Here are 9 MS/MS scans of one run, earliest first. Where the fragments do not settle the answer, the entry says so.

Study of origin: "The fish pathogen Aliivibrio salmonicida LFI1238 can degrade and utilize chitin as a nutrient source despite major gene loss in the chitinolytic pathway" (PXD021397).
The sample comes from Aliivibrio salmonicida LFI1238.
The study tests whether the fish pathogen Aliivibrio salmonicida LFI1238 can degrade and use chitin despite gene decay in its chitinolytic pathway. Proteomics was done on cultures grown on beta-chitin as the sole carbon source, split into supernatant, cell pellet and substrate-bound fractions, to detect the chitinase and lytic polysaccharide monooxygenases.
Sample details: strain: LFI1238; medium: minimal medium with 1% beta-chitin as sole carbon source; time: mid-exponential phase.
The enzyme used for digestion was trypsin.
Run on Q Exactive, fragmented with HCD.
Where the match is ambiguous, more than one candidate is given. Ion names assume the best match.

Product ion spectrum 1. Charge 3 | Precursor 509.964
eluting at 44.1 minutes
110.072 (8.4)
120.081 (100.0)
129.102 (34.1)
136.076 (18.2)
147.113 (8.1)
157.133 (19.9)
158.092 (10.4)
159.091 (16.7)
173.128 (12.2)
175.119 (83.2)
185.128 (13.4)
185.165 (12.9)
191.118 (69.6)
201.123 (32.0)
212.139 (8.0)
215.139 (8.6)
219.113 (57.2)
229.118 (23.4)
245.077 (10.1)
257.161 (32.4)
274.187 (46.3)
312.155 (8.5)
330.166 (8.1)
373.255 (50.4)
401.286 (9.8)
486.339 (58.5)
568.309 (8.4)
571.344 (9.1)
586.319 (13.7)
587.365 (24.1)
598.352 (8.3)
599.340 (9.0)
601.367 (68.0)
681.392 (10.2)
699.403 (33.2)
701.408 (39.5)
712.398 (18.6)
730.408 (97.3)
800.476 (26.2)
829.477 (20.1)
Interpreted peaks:
175.119,y1
274.187,y2
373.255,y3
486.339,y4
601.367,y5
730.408,y6
829.477,y7
257.161,b2
586.319,b5
699.403,b6
158.092,y1-NH3
712.398,y6-H2O
120.081,b2-H2O++
568.309,b5-H2O
681.392,b6-H2O
173.128,SL-CO internal
201.123,SL internal
229.118,VE internal
245.077,ED internal
312.155,LES-H2O internal
330.166,LES internal
Leading candidate: [Carbamidomethyl]-AKLESLVEDLVVR
Reliability: low
Alternatives: AK[Carbamidomethyl]LESLVEDLVVR (very low)
The doubt is over which residue is modified.

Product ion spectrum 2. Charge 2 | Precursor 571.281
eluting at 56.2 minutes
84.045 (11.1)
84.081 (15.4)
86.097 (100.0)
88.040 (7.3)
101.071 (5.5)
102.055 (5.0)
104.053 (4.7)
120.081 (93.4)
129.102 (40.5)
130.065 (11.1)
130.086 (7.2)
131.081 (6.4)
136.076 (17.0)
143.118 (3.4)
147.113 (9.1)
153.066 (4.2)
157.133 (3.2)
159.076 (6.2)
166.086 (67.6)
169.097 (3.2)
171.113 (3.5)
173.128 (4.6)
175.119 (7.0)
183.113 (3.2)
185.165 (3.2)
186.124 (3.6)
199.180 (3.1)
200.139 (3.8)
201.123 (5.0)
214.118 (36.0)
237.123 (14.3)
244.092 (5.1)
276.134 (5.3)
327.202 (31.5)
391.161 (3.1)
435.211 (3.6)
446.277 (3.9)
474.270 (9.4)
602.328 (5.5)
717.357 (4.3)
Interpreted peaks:
166.086,y1
237.123,y2
214.118,b2
327.202,b3
474.270,b4
602.328,b5
717.357,b6
129.102,a1
186.124,a2
446.277,a4
131.081,SA-CO internal
143.118,GL-CO internal
159.076,SA internal
171.113,GL internal
244.092,QD internal
276.134,FQ internal
391.161,FQD internal
84.045,Imm-Q-NH3
86.097,Imm-L/I
88.040,Imm-D
101.071,Imm-Q
120.081,Imm-F
Leading candidate: [Carbamidomethyl]-VGLFQDTSAF
Reliability: moderate

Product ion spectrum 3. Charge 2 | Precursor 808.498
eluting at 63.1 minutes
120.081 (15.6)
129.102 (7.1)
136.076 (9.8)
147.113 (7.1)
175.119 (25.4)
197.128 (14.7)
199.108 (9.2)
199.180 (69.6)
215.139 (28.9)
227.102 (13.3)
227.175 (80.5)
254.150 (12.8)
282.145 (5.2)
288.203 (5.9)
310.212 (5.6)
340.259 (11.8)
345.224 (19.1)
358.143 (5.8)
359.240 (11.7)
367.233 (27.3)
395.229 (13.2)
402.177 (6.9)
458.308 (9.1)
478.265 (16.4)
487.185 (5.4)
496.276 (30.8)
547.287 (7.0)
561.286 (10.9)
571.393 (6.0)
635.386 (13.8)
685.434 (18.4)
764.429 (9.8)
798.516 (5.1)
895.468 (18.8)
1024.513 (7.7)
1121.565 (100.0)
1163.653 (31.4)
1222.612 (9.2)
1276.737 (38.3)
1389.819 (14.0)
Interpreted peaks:
175.119,y1
288.203,y2
345.224,y3
458.308,y4
571.393,y5
685.434,y6
798.516,y7
1163.653,y11
1276.737,y12
1389.819,y13
227.175,b2
340.259,b3
199.180,a2
Leading candidate: ILILN[Ammonia-loss]GPNLNLLGLR
Reliability: very low
Alternatives: ILILNGPN[Ammonia-loss]LNLLGLR (very low)
The doubt is over which residue is modified.

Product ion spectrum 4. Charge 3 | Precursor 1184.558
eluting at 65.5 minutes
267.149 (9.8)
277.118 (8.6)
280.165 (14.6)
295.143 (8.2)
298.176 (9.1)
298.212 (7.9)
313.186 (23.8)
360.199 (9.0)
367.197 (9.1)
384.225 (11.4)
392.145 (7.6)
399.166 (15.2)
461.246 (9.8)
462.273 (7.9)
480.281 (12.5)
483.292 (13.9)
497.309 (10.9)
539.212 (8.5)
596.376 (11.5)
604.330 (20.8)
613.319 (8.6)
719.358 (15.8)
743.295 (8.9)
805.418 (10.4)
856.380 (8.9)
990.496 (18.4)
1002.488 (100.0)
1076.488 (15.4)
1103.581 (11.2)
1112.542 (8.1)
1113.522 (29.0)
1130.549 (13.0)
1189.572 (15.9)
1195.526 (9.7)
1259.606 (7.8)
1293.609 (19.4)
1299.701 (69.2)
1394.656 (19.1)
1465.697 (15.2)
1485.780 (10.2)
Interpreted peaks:
604.330,y5
719.358,y6
1002.488,y8
1130.549,y9
1293.609,y10
1394.656,y11
1465.697,y12
298.176,b3
1112.542,y9-H2O
1113.522,y9-NH3
280.165,b3-H2O
480.281,b5-H2O
267.149,FF-CO internal
277.118,FE internal
295.143,FF internal
392.145,FED internal
399.166,PWD internal
539.212,FFED internal
613.319,PTVSID internal
743.295,PWDSEQ internal
Leading candidate: TVPTVSIDNYGEIFFEDSAATYQPWDSEQLK at M+1
Reliability: high
Elemental formula: C161H232N36O55

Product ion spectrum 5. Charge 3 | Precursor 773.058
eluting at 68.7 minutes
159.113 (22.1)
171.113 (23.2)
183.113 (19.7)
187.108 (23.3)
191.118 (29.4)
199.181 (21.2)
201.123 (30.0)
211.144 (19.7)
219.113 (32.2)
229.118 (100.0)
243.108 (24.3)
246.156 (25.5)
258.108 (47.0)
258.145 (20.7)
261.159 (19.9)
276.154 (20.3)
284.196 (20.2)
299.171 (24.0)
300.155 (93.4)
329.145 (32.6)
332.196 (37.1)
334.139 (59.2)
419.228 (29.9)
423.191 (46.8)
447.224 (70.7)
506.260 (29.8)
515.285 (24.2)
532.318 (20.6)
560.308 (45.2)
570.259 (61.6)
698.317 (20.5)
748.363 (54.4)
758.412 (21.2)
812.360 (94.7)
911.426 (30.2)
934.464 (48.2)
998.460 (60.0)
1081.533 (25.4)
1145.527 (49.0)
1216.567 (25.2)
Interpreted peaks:
276.154,y2
423.191,y3
570.259,y4
698.317,y5
812.360,y6
911.426,y7
998.460,y8
1145.527,y9
1216.567,y10
229.118,b2
300.155,b3
447.224,b4
560.308,b5
258.145,y2-H2O
506.260,y4-CH4SO
748.363,y6-CH4SO
934.464,y8-CH4SO
1081.533,y9-CH4SO
201.123,a2
419.228,a4
159.113,SV-CO internal
171.113,LG internal
187.108,SV internal
191.118,AF-CO internal
219.113,AF internal
243.108,NQ internal
258.108,QE internal
261.159,FL internal
284.196,LLG internal
299.171,GLQ internal
329.145,QEA internal
332.196,AFL internal
334.139,DAF internal
Leading candidate: LDAFLLGLQEAFSVNQFM[Oxidation]EK at M+1
Reliability: very high
Elemental formula: C106H162N24O32S

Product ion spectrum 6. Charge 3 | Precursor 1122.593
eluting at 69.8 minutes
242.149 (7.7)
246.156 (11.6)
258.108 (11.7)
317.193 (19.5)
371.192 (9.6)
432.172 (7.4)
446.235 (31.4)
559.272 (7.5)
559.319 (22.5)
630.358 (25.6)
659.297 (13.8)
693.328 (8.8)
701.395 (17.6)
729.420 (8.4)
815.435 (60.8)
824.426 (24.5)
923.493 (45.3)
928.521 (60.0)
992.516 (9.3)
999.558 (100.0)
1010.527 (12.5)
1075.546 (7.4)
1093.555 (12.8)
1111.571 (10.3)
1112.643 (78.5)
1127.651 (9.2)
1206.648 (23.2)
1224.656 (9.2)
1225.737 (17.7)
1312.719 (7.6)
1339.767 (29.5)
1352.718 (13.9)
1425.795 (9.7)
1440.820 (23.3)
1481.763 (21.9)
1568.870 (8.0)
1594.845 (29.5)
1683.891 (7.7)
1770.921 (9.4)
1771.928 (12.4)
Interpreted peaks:
246.156,y2
317.193,y3
446.235,y4
559.319,y5
630.358,y6
701.395,y7
815.435,y8
928.521,y9
999.558,y10
1112.643,y11
1225.737,y12
1339.767,y13
1440.820,y14
1568.870,y15
1683.891,y16
1770.921,y17
824.426,b8
923.493,b9
1010.527,b10
1111.571,b11
1224.656,b12
1352.718,b13
1481.763,b14
1594.845,b15
693.328,b7-H2O
992.516,b10-H2O
1093.555,b11-H2O
1206.648,b12-H2O
242.149,IQ internal
258.108,QE internal
371.192,IQE internal
432.172,SDQT internal
1771.928,y17 isotope
Leading candidate: TANSISHLVSTIQEISDQTNLLALNAAIEAAR at M+1
Reliability: very high
Elemental formula: C143H242N42O51

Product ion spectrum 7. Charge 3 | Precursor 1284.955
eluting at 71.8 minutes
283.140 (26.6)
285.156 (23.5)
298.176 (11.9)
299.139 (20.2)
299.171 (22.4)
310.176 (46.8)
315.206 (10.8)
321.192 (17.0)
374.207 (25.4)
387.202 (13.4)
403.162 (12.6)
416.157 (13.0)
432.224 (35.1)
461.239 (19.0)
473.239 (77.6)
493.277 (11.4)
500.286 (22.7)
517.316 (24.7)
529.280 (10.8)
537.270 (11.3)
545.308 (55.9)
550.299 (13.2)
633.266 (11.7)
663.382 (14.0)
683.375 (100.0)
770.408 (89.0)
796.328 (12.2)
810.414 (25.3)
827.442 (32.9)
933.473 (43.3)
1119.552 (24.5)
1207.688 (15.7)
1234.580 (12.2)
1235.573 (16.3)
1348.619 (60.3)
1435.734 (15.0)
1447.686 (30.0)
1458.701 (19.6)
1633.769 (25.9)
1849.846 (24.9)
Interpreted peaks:
310.176,y2
473.239,y3
683.375,y5
770.408,y6
933.473,y7
1119.552,y8
1234.580,y9
1348.619,y10
1447.686,y11
1633.769,y12
1849.846,y14
432.224,b4
545.308,b5
827.442,b8
1207.688,b12
285.156,y4-NH3++
810.414,b8-NH3
517.316,a5
283.140,PAN internal
298.176,SPI internal
299.171,GQL internal
374.207,PIY internal
403.162,SEW internal
416.157,NDW internal
461.239,YSPI internal
493.277,PANPL internal
537.270,PIYY internal
550.299,PANPLG internal
1235.573,y9 isotope
Leading candidate: FVGQLPANPLGIYGM[Oxidation]SNNISEWVNDWYSPIYYK at M+1
Reliability: high
Elemental formula: C181H255N41O51S

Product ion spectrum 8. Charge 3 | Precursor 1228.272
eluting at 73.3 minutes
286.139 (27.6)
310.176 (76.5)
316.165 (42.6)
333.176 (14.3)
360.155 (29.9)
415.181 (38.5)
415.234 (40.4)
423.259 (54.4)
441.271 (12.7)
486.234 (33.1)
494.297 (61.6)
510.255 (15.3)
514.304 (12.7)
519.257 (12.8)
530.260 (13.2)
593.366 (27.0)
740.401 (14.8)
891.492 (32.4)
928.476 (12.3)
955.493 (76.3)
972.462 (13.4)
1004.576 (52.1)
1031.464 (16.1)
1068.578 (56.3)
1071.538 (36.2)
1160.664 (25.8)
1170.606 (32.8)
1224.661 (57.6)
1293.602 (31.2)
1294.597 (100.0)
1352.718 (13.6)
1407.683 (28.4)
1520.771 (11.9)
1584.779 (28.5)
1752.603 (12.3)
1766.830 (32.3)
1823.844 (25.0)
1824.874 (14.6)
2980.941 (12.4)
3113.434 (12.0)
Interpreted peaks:
310.176,y2
423.259,y3
494.297,y4
593.366,y5
740.401,y6
955.493,y8
1068.578,y9
1224.661,y11
1352.718,y12
972.462,b9
1071.538,b10
1170.606,b11
1584.779,b15
891.492,y8-CH4SO
1004.576,y9-CH4SO
1160.664,y11-CH4SO
510.255,b5-H2O
286.139,IGD internal
316.165,PFA internal
415.181,IGDE internal
415.234,PFAV internal
514.304,PFAVV internal
Leading candidate: ELIGDEPFAVVLADDLC[Carbamidomethyl]VN[Deamidated]EEQGVLSQM[Oxidation]VALYK at M+1
Reliability: low
Alternatives: ELIGDEPFAVVLADDLC[Carbamidomethyl]VNEEQGVLSQM[Oxidation]VALYK at M+2 (very low)
The extra dalton could be deamidation or an isotope peak.

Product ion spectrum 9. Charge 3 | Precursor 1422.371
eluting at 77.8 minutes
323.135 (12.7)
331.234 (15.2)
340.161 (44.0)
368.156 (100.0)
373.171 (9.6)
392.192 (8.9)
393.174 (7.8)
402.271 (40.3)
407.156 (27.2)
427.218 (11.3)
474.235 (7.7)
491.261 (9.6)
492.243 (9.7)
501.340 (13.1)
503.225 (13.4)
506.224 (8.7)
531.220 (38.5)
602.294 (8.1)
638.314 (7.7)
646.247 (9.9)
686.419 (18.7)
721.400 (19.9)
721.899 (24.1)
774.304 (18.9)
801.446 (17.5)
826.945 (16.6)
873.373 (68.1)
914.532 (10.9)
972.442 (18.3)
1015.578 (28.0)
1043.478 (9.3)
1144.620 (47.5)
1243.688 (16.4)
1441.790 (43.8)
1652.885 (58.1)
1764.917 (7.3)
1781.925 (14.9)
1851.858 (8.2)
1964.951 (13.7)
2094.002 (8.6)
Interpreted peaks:
331.234,y3
402.271,y4
501.340,y5
686.419,y7
801.446,y8
914.532,y9
1015.578,y10
1144.620,y11
1243.688,y12
1441.790,y14
721.400,y14++
1652.885,y16
826.945,y16++
1781.925,y17
368.156,b4
531.220,b5
646.247,b6
774.304,b7
873.373,b8
972.442,b9
1043.478,b10
1851.858,b17
1964.951,b18
2094.002,b19
340.161,a4
503.225,a5
373.171,SGVE internal
407.156,YDQ internal
427.218,PTVE internal
506.224,VYDQ internal
638.314,PNPTVE internal
721.899,y14++ isotope
Leading candidate: N[Ammonia-loss]NGVYDQVVAALVDHSWIEFSGVEPNPTVETLDNAVAIAK
Reliability: very low
Alternatives: NN[Ammonia-loss]GVYDQVVAALVDHSWIEFSGVEPNPTVETLDNAVAIAK (very low)
The doubt is over which residue is modified.